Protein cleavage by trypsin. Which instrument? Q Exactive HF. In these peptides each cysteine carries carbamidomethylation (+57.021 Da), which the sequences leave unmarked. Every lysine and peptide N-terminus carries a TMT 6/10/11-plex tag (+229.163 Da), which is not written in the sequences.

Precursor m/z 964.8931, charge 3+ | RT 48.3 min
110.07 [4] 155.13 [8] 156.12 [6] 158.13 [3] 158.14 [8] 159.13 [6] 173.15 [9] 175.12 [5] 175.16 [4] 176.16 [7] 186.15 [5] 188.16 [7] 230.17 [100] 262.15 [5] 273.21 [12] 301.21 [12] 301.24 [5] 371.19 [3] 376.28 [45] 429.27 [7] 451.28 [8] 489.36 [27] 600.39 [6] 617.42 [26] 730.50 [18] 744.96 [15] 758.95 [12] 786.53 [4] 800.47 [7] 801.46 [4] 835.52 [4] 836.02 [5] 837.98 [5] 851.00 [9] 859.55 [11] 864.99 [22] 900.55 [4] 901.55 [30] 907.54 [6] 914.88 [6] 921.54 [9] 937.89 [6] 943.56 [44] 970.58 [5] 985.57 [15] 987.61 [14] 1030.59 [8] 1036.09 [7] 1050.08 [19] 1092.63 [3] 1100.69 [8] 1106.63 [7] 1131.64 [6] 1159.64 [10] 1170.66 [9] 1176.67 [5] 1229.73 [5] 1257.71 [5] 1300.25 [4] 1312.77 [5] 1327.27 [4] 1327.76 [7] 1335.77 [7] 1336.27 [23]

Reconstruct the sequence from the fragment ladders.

The 3+ precursor ion, m/z 964.8931, has neutral mass 2891.657 Da.

The y series goes from the C-terminus, and its starting value is water plus a proton (19.018):
y1 376.28: +357.26 = K(+229.16)
y2 489.36: +113.08 = L/I
y3 617.42: +128.06 = Q
y4 730.50: +113.08 = L/I
y5 859.55: +129.05 = E
y6 987.61: +128.06 = Q
y7 1100.69: +113.08 = L/I
y8 1229.73: +129.04 = E
Delta (MH+ - last y): 1662.93 = a gap (residues unknown)

Stepping through the b ions from the N-terminus, beginning from a proton (1.007):
b1 301.21: +300.20 = A with the terminal +229.16
b2 429.27: +128.06 = Q
b3 786.53: +357.26 = K(+229.16)
b4 901.55: +115.02 = D
b5 1030.59: +129.04 = E
b6 1159.64: +129.05 = E

Joining the ladders at b 1159.64 and y 1229.73: 504.30 = a gap that fits K(+229.16) + M(+15.99) (order open)

Putting the steps together: AQKDEE[504.30]ELQELQLK. This is not a full sequence. Each L may be isoleucine.

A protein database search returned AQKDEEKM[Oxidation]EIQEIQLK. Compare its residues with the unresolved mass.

Gap 504.30 -> K[TMT6plex]M[Oxidation] (504.293)
The whole peptide comes to 2891.645 Da, against 2891.657 measured.

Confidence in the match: 99%
Identified fragments: 230.17 = tag ion, 376.28 = y1, 943.56 = precursor-CH4SO^3+, 901.55 = b4, 489.36 = y2, 617.42 = y3, 730.50 = y4, 987.61 = y6, 273.21 = a1, 758.95 = b7^2+, 301.21 = b1, 859.55 = y5, 1159.64 = b6, 1030.59 = b5, 451.28 = b4^2+, 1100.69 = y7, 429.27 = b2, 600.39 = y3-NH3, 1131.64 = a6, 1312.77 = y9-CH4SO, 1229.73 = y8, 970.58 = y6-NH3, 786.53 = b3, 371.19 = internal EIQ